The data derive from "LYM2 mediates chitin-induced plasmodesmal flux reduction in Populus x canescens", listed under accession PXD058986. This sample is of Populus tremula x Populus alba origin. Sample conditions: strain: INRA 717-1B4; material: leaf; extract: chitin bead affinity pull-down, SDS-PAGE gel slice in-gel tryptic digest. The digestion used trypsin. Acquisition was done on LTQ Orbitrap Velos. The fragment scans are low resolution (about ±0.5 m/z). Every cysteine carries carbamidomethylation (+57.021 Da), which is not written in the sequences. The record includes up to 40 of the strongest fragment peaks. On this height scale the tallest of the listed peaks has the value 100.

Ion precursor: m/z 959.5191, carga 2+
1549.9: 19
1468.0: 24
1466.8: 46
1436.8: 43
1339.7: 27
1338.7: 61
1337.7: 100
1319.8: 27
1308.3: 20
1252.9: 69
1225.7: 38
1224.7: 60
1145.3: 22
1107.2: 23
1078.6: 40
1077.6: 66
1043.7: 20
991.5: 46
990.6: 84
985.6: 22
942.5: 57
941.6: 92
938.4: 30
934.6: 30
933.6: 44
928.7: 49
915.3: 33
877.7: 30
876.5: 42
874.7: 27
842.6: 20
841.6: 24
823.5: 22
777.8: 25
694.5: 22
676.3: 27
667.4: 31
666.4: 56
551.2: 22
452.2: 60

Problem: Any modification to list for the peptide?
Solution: Yes, it carries oxidation on M8.

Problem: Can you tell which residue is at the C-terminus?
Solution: K, that is, lysine.

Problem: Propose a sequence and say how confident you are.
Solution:
1) GPTILVLM(+15.99)SGGPIDVSFAK | confident, 99%

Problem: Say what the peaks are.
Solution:
452.2,y4
551.2,y5
666.4,y6
876.5,y8
933.6,y9
990.6,y10
1077.6,y11
1224.7,y12
1337.7,y13
1436.8,y14
1549.9,y15
694.5,b7
841.6,b8
928.7,b9
985.6,b10
1252.9,b13
1466.8,b15
1319.8,y13-H2O
823.5,b8-H2O
667.4,y6 isotope
877.7,y8 isotope
934.6,y9 isotope
991.5,y10 isotope
1078.6,y11 isotope
1225.7,y12 isotope
1338.7,y13 isotope
1468.0,b15 isotope

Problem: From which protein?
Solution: Fibronectin type III-like domain-containing protein (POPTR_008G108100, A0A2K1ZFA4, Populus trichocarpa), residues 522 to 540; number of other genes with the same peptide: 4.

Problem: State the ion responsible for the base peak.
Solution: That peak, m/z 1337.7, is y13: the last 13 residues (LMSGGPIDVSFAK), charge 1+.

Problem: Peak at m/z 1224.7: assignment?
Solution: You are looking at y12 at m/z 1224.7, which corresponds to the last 12 residues (MSGGPIDVSFAK), charge 1+.

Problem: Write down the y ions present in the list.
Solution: y4, y5, y6, y8, y9, y10, y11, y12, y13, y14 and y15.